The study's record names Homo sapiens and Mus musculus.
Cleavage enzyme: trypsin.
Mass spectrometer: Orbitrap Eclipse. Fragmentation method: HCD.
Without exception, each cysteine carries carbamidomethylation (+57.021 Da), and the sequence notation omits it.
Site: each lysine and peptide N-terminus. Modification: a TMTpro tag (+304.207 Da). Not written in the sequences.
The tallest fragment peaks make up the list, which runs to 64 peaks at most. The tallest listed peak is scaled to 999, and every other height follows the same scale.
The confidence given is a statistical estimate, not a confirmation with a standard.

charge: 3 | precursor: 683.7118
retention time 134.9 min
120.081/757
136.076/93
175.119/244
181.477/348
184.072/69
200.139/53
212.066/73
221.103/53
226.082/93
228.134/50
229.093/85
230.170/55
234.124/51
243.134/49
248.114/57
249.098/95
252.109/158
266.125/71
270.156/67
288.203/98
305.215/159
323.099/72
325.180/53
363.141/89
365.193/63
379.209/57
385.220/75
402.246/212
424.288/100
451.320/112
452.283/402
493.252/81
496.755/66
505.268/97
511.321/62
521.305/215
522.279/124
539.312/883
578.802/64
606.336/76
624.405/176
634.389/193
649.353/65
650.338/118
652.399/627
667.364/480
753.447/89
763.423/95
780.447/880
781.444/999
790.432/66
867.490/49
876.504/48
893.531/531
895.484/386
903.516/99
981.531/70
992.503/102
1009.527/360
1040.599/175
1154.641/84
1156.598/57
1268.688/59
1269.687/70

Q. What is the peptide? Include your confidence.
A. FSLENNFLLQHNIR, high

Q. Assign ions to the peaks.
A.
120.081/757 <Imm-F>
136.076/93 <?>
175.119/244 <y1>
181.477/348 <?>
184.072/69 <?>
200.139/53 <int NI-CO>
212.066/73 <?>
221.103/53 <?>
226.082/93 <?>
228.134/50 <int NI>
229.093/85 <int NN>
230.170/55 <?>
234.124/51 <?>
243.134/49 <int LE>
248.114/57 <?>
249.098/95 <?>
252.109/158 <int HN>
266.125/71 <int QH>
270.156/67 <y4^2+>
288.203/98 <y2>
305.215/159 <cleaved tag>
323.099/72 <?>
325.180/53 <?>
363.141/89 <?>
365.193/63 <int HNI>
379.209/57 <int LQH>
385.220/75 <y3-NH3>
402.246/212 <y3>
424.288/100 <a1>
451.320/112 <?>
452.283/402 <b1>
493.252/81 <int LQHN>
496.755/66 <?>
505.268/97 <?>
511.321/62 <a2>
521.305/215 <b2-H2O>
522.279/124 <y4-NH3>
539.312/883 <b2>
578.802/64 <?>
606.336/76 <?>
624.405/176 <a3>
634.389/193 <b3-H2O>
649.353/65 <?>
650.338/118 <y5-NH3>
652.399/627 <b3>
667.364/480 <y5>
753.447/89 <a4>
763.423/95 <?>
780.447/880 <y6>
781.444/999 <b4>
790.432/66 <?>
867.490/49 <a5>
876.504/48 <y7-NH3>
893.531/531 <y7>
895.484/386 <b5>
903.516/99 <?>
981.531/70 <a6>
992.503/102 <b6-NH3>
1009.527/360 <b6>
1040.599/175 <y8>
1154.641/84 <y9>
1156.598/57 <b7>
1268.688/59 <y10>
1269.687/70 <b8>

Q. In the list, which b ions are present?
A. b1, b2, b3, b4, b5, b6, b7 and b8.

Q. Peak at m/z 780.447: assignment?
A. What appears at m/z 780.447 is y6, namely the last 6 residues (LQHNIR), charge 1+.

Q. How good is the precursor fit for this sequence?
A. Since the calculated m/z is 683.7115, the error works out to +0.4 ppm.